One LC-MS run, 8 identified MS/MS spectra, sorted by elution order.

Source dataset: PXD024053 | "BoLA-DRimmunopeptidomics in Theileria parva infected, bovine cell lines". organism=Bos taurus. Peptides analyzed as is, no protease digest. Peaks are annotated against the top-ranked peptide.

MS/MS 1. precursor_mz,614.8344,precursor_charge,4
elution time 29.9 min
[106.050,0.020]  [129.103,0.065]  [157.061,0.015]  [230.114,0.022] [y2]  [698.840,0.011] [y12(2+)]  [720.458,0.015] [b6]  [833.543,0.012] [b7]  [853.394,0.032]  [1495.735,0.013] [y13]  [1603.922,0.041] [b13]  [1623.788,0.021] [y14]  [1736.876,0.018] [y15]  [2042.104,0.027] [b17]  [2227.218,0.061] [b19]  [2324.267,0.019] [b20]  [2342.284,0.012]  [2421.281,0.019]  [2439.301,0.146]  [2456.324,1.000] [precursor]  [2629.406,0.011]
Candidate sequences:
#1 IQRPPKIQVYSRHPPEDGKPN (90%)

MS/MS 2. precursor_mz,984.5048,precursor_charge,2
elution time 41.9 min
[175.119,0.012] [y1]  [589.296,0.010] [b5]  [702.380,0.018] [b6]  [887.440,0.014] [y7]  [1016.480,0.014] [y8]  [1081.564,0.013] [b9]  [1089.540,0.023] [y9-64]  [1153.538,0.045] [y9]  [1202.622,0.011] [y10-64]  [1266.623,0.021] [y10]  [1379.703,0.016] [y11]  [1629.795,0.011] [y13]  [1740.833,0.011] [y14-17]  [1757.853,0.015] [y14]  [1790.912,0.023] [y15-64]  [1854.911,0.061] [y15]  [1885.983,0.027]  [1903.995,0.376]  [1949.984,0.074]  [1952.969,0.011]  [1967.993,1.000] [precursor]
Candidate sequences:
#1 LPQSYLIHEHM[Oxidation]VITDR (90%)

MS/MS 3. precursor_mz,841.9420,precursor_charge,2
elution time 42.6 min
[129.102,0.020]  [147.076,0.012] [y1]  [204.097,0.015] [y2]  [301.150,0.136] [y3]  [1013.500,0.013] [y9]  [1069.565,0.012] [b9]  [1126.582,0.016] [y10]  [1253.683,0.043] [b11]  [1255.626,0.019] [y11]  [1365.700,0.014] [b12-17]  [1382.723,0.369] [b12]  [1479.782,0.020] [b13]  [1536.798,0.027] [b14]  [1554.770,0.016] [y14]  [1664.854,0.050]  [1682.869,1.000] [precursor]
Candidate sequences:
#1 KGELEIQRDALEPGQ (99%)

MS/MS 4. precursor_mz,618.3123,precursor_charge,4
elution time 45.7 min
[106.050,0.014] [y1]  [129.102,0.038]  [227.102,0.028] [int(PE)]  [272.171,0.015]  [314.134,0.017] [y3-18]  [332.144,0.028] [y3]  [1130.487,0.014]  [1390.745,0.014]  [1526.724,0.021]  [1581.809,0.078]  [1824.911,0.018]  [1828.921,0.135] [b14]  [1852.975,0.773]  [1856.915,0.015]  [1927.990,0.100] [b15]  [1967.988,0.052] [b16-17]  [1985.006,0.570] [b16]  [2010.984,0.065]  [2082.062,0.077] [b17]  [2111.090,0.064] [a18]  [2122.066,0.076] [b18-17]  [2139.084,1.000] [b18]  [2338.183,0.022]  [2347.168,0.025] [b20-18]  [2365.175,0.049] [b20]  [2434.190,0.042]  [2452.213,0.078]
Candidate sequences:
#1 KWTEYRVWVRAHTDVGPGPES (90%)

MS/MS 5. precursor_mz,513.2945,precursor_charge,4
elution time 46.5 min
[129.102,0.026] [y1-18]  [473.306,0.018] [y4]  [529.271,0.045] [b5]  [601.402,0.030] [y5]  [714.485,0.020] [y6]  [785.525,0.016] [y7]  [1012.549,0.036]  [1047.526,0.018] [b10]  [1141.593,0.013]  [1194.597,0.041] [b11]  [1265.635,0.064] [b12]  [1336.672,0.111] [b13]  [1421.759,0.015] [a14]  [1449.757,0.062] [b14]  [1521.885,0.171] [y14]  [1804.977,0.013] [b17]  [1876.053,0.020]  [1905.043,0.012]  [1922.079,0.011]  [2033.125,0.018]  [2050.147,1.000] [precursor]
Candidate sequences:
#1 VRASDGRFASFAAIKINVK (90%)

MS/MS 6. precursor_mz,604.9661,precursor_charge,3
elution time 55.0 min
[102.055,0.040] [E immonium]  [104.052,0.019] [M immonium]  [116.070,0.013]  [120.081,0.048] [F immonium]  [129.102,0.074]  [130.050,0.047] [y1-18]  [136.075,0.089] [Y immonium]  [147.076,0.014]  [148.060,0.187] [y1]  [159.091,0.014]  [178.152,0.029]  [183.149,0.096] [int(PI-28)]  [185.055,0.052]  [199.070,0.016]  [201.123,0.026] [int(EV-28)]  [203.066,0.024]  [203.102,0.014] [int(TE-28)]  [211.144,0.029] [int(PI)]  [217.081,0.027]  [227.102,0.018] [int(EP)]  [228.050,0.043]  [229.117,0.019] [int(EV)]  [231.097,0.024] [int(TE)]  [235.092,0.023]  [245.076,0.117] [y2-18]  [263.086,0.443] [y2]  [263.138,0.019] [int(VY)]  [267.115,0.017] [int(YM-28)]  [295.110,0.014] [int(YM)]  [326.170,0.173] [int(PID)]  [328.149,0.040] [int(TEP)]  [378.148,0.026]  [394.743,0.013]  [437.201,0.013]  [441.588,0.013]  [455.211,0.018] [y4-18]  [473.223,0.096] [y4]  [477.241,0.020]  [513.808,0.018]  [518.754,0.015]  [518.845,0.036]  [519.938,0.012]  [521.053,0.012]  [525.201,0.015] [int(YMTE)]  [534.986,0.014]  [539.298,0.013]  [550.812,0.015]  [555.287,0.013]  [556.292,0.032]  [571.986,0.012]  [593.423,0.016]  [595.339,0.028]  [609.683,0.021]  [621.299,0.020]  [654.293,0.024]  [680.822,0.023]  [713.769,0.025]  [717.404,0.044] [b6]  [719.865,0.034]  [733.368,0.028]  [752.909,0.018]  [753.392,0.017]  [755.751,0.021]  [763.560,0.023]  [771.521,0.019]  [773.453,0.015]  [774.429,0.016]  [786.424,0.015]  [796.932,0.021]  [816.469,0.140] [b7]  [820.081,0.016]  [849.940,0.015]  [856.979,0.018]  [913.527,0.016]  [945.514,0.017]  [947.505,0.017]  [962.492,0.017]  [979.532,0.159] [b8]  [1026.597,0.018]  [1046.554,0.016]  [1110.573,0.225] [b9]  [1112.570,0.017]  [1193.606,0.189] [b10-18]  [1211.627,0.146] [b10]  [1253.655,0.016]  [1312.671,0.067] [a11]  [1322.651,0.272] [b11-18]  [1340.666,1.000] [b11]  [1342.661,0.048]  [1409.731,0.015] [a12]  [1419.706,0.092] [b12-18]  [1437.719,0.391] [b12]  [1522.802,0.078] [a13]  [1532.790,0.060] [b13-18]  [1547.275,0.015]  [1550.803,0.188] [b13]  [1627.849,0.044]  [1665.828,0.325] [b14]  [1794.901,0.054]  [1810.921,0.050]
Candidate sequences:
#1 KRGFEVVYMTEPIDE (99%)

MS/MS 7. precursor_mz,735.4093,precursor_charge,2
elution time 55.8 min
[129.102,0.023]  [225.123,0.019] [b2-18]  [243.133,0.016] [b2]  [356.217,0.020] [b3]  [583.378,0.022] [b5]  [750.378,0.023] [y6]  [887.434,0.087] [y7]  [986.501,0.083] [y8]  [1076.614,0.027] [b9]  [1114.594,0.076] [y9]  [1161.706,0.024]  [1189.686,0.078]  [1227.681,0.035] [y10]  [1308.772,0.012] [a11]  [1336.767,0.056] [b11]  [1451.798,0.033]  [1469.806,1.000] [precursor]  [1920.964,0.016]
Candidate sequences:
#1 [Acetyl]-SILKVHAREIFD (99%)

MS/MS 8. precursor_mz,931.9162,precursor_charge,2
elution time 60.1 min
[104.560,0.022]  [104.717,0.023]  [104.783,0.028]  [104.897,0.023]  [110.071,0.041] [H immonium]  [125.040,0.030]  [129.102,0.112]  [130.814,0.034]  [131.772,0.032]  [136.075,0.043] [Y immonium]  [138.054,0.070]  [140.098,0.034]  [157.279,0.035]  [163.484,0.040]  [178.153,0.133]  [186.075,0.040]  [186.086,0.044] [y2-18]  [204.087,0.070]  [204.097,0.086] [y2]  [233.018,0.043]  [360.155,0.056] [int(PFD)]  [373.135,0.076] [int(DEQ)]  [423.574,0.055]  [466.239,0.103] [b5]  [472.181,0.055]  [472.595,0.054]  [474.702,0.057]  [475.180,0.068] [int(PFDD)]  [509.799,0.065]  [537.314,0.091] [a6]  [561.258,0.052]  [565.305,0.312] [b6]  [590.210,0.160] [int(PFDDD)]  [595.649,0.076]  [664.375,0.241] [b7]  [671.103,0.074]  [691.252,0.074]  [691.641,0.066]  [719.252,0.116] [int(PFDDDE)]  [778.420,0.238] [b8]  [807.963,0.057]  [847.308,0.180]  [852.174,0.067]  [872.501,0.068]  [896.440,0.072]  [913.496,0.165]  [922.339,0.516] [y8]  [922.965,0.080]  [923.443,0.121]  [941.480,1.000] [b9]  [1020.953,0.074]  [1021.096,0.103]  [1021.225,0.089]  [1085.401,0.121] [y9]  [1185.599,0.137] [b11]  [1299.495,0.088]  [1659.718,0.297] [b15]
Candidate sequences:
#1 HGGTLVVNYPFDDDEQG (90%)